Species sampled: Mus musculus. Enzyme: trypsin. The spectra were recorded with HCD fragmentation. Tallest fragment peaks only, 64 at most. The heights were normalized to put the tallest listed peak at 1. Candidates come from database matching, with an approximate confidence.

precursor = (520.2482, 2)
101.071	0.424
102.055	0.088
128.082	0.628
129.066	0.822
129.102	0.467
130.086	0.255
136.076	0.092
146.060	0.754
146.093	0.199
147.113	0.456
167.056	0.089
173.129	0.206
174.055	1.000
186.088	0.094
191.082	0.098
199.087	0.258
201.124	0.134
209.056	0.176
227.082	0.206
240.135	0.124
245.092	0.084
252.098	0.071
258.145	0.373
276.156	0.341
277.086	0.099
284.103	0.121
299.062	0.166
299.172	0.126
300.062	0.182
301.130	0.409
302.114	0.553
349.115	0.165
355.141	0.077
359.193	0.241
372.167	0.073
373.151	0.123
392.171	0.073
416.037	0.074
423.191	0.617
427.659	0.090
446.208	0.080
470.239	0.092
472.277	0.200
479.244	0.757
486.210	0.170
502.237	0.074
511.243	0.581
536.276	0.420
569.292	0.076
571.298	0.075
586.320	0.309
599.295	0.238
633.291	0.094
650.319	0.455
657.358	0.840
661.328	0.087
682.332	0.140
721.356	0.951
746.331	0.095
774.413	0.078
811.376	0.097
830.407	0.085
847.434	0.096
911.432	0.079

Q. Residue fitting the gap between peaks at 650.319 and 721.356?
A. With a residue mass of 71.037, alanine (A) matches the gap of 71.037.

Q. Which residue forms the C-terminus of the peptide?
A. Lysine, written K.

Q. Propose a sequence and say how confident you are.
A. QW(+3.99)ANLM(+15.99)EK (high)

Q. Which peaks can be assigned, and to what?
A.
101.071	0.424 a1+
102.055	0.088 immonium E
128.082	0.628 ?
129.066	0.822 ?
129.102	0.467 y1-H2O+
130.086	0.255 y1-NH3+
136.076	0.092 ?
146.060	0.754 ?
146.093	0.199 ?
147.113	0.456 y1+
167.056	0.089 ?
173.129	0.206 ?
174.055	1.000 ?
186.088	0.094 ?
191.082	0.098 ?
199.087	0.258 ?
201.124	0.134 ?
209.056	0.176 ?
227.082	0.206 ?
240.135	0.124 ?
245.092	0.084 ?
252.098	0.071 ?
258.145	0.373 y2-H2O+
276.156	0.341 y2+
277.086	0.099 ?
284.103	0.121 ?
299.062	0.166 ?
299.172	0.126 int. ANL
300.062	0.182 ?
301.130	0.409 b2-H2O+
302.114	0.553 b2-NH3+
349.115	0.165 ?
355.141	0.077 ?
359.193	0.241 y3-CH4SO+
372.167	0.073 b3-H2O+
373.151	0.123 b3-NH3+
392.171	0.073 ?
416.037	0.074 ?
423.191	0.617 y3+
427.659	0.090 ?
446.208	0.080 int. ANLM(+15.99)
470.239	0.092 ?
472.277	0.200 y4-CH4SO+
479.244	0.757 ?
486.210	0.170 b4-H2O+
502.237	0.074 ?
511.243	0.581 prec-H2O++
536.276	0.420 y4+
569.292	0.076 ?
571.298	0.075 ?
586.320	0.309 y5-CH4SO+
599.295	0.238 b5-H2O+
633.291	0.094 y5-NH3+
650.319	0.455 y5+
657.358	0.840 y6-CH4SO+
661.328	0.087 ?
682.332	0.140 ?
721.356	0.951 y6+
746.331	0.095 b6-H2O+
774.413	0.078 ?
811.376	0.097 ?
830.407	0.085 ?
847.434	0.096 y7-CH4SO+
911.432	0.079 y7+